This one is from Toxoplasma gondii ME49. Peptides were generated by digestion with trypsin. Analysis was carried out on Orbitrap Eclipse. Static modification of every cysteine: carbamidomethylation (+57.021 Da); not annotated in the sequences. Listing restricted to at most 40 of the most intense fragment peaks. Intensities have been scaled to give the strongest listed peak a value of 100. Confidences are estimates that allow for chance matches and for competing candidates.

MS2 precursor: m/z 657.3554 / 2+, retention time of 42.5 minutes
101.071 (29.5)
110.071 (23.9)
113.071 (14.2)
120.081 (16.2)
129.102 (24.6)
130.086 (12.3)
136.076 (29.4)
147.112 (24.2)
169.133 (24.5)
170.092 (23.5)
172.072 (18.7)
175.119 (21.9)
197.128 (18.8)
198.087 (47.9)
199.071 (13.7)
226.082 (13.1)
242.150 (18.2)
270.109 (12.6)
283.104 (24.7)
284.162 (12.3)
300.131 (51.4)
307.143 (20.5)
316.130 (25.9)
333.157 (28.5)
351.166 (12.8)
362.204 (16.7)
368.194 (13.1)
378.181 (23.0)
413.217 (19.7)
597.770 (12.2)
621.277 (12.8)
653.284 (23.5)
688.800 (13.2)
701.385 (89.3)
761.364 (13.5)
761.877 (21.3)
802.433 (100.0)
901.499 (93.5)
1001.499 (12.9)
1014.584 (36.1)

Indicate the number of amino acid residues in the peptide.
12 amino acid residues.

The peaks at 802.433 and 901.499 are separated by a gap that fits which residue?
The spacing of 99.066 matches valine (V), whose residue mass is 99.068.

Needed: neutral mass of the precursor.
In daltons, 1312.696, from (m/z − 1.00728) × 2.

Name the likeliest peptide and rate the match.
GNQLVTPLESQK - almost certain

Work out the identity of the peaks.
ion	m/z
y7	802.43
y8	901.50
y6	701.39
b3	300.13
y9	1014.58
imm(Q)	101.07
b3-NH3	283.10
y1-H2O	129.10
y1	147.11
b4	413.22
b2	172.07
int(QL)	242.15
y3	362.20
y1-NH3	130.09

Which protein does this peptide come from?
PHD-finger domain-containing protein (TGME49_224260, S8EU48), residues 5302 to 5313.